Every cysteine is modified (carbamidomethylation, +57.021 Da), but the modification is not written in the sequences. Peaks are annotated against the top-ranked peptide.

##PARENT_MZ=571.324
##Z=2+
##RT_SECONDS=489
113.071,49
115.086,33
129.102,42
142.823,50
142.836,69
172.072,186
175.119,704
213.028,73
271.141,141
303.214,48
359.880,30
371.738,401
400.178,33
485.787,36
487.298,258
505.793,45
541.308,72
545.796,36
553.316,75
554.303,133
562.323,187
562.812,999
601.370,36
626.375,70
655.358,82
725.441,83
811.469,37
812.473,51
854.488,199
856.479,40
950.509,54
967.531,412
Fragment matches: y_1 +R (175.119) | y_2 +K (303.214) | y_4 +PS (487.298) | y_6(2+) +VR (371.738) | b_2 +NG (172.072) | b_3 +V (271.141) | b_4 +E (400.178) | b_6 +VR (655.358) | b_9 +PSK (967.531) | y_5-NH3 (626.375) | y_6-NH3 (725.441) | y_7-NH3 (854.488) | y_9-NH3(2+) (505.793) | b_9-NH3 (950.509) | parent-H2O(2+) (562.323) | parent-NH3(2+) (562.812)
Suggested sequence: NGVEVRPSKR - very strong, 99%
Mods: none
Explained intensity: 82%
Order not shown by the fragments: N1-G2, V5-R6, P7-S8

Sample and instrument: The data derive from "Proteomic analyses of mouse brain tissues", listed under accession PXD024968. The sample was taken from Mus musculus. Tissue proteins run briefly into an SDS-PAGE gel, single band excised, trypsin digested; label-free shotgun LC-MS/MS on a Q Exactive HF; Mascot search against mouse SwissProt. Proteins were proteolysed with trypsin. Acquisition details: instrument Q Exactive HF, fragmentation HCD.